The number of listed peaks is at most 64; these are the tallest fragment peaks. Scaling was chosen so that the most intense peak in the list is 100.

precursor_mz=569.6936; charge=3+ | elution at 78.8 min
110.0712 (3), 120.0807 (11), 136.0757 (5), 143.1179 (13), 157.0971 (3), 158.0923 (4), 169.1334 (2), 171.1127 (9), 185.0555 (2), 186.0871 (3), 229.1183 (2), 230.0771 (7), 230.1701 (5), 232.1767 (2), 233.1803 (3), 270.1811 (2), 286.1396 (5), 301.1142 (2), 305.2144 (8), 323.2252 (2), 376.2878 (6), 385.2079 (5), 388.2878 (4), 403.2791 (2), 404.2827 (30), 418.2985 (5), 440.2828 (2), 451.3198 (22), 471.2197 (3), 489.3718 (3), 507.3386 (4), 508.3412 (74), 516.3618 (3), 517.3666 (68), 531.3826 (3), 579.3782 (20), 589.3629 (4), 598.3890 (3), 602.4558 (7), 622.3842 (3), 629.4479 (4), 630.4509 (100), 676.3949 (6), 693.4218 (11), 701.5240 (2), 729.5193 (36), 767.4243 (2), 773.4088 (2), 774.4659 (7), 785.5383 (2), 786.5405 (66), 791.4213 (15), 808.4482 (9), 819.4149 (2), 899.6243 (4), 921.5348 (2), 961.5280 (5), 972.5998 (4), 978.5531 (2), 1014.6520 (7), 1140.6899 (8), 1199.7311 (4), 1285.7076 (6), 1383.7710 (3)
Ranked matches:
1. [TMTpro]-VIIVGLDNAGK[TMTpro], probability 99%
Molecular formula: C65[13C]14H137N15[15N]4O21 | Precursor mass error: +0.1 ppm | Explained intensity: 84% | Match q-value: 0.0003 | Observed mass: 1706.059 Da | Order taken from the database: none
Assigned peaks:
143.1179,int(GL-CO)
157.0971,int(VG)
158.0923,int(NA-CO)
171.1127,int(GL)
186.0871,int(NA)
229.1183,int(LD)
230.0771,int(DN)
270.1811,int(IVG)
286.1396,int(GLD)
301.1142,int(DNA)
305.2144,whole tag
376.2878,a1
385.2079,int(VGLD)
404.2827,b1
451.3198,y1
489.3718,a2
508.3412,y2
517.3666,b2
579.3782,y3
602.4558,a3
630.4509,b3
676.3949,y4-NH3
693.4218,y4
701.5240,a4
729.5193,b4
786.5405,b5
791.4213,y5-NH3
808.4482,y5
899.6243,b6
921.5348,y6
961.5280,y7-NH3
978.5531,y7
1014.6520,b7
1199.7311,b9

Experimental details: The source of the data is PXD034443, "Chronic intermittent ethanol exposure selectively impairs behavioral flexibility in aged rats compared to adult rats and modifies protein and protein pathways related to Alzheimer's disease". Sample species: Rattus norvegicus. Enzyme: trypsin. The instrument used was Q Exactive HF.